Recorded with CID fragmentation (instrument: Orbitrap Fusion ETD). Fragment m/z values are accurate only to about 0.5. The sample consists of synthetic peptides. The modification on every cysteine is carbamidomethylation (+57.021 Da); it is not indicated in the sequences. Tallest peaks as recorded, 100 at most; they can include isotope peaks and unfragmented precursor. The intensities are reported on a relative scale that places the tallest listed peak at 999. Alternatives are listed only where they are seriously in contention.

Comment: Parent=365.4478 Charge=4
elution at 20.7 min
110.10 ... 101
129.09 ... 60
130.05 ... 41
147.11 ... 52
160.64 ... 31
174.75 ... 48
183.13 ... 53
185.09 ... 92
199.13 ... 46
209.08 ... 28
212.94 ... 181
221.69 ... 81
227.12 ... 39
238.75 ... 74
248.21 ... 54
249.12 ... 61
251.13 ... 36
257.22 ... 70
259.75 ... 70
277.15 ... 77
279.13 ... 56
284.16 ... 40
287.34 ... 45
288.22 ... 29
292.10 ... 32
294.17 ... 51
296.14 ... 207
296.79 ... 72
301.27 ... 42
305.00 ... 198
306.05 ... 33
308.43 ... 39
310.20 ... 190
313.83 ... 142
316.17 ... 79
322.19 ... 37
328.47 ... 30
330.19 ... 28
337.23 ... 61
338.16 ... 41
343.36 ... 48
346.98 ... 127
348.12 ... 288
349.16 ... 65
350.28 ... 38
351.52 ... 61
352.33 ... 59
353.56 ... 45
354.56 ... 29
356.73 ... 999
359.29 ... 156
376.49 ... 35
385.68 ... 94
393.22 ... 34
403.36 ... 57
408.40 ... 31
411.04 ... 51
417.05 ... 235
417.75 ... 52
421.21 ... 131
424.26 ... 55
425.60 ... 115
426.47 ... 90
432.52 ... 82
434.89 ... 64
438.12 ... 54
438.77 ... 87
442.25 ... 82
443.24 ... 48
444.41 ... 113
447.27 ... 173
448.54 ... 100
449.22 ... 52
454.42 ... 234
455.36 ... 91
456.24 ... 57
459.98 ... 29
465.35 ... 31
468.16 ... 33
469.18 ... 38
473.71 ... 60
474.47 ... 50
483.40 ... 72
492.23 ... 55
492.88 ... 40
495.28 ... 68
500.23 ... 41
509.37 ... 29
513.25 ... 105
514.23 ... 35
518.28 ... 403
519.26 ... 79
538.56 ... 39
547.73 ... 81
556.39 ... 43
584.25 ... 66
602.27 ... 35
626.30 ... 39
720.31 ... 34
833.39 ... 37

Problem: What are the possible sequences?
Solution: PIHQDELLAHTGK
Reliability: 99%
Competing matches: none in contention

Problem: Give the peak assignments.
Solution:
348.12 → b3
417.05 → b7^2 or y11^3
296.14 → b5^2
305.00 → y3
313.83 → y6^2
513.25 → y5
110.10 → Imm-H
385.68 → b10^3
442.25 → y4
221.69 → y4^2
147.11 → y1
626.30 → y6
833.39 → b7
514.23 → y5 M+1
720.31 → b6

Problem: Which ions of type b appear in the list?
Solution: b3, b5, b6, b7 and b10.

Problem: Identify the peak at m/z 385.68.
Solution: The m/z 385.68 peak is b10^3, meaning the first 10 residues (PIHQDELLAH), charge 3+.